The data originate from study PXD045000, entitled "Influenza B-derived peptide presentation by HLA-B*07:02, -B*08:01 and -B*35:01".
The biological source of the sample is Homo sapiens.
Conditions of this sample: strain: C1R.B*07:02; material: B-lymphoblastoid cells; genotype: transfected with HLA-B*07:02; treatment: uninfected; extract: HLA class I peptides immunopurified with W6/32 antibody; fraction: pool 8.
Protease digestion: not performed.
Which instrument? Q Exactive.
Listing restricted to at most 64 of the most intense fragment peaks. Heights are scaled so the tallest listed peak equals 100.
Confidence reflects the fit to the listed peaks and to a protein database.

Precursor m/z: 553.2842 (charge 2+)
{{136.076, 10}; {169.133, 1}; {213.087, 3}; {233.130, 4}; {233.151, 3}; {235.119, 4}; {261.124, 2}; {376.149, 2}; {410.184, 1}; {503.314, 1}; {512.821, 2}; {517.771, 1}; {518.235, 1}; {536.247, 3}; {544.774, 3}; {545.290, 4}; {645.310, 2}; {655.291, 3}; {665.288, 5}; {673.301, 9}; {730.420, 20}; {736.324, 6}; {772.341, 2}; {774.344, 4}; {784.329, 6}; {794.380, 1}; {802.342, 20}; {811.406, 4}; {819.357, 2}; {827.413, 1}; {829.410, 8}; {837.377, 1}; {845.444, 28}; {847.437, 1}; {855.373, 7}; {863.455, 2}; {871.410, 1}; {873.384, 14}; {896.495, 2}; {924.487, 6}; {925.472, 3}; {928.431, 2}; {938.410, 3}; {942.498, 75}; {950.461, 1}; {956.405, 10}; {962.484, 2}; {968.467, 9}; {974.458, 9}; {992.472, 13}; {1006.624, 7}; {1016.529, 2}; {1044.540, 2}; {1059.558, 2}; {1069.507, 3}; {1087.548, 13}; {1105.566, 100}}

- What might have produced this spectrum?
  {"YPDGKREQI": "95%"}

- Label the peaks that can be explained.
  immonium Y	136.08
a2	233.13
b2	261.12
b3	376.15
prec-NH3^2+	544.77
y6	730.42
y7	845.44
y8-H2O	924.49
y8-NH3	925.47
y8	942.50
b8	974.46
prec	1105.57

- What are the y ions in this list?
  y6, y7 and y8.

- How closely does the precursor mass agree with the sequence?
  By calculation the m/z is 553.2855, which means an error of -2.3 ppm.

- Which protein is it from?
  UBX domain-containing protein 7 (UBXN7, O94888), residues 419 to 427.

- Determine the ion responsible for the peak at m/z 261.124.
  m/z 261.124 = b2; the first 2 residues (YP), charge 1+.